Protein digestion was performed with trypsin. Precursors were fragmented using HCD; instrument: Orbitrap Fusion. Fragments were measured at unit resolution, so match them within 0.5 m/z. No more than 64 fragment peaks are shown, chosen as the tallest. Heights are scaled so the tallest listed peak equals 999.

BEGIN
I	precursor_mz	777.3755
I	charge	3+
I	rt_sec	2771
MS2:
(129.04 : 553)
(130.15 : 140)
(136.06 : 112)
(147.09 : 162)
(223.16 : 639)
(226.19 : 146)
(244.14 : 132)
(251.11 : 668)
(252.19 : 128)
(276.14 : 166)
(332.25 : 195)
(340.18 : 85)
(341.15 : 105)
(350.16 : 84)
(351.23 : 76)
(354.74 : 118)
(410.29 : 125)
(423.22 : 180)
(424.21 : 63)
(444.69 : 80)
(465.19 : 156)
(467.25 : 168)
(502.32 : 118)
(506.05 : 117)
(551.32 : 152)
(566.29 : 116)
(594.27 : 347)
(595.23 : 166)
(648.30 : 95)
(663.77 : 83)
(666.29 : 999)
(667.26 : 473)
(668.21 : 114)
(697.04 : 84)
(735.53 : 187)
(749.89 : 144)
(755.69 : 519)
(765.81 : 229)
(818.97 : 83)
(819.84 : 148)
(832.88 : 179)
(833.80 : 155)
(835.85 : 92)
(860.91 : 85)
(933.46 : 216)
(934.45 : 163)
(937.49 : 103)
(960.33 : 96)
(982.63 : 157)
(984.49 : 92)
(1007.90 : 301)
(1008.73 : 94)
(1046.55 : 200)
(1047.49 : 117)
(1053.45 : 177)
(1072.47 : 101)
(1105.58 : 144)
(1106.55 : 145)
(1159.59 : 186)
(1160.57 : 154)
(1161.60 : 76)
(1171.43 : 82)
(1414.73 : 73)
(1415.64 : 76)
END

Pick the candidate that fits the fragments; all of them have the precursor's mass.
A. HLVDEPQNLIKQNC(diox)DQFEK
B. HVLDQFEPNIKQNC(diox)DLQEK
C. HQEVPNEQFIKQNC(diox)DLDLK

Result: A, HLVDEPQNLIKQNC(diox)DQFEK. Match counts for b and y ions: 19 for A, 6 for B and 2 for C.

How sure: high
Peak annotations: 129.04: y1-H2O, 147.09: y1, 223.16: a2, 251.11: b2, 276.14: y2, 332.25: b3-H2O, 350.16: b3, 410.29: b7 2+, 423.22: y3, 424.21: y3 iso1, 465.19: b4, 467.25: b8 2+, 551.32: y4, 566.29: a5, 594.27: b5, 595.23: b5 iso1, 648.30: y5-H2O, 666.29: y5, 667.26: y5 iso1, 765.81: b13 2+, 832.88: b14 2+, 933.46: b8 or y15 2+, 1046.55: b9, 1047.49: b9 iso1, 1159.59: b10, 1160.57: b10 iso1, 1171.43: y9, 1415.64: b12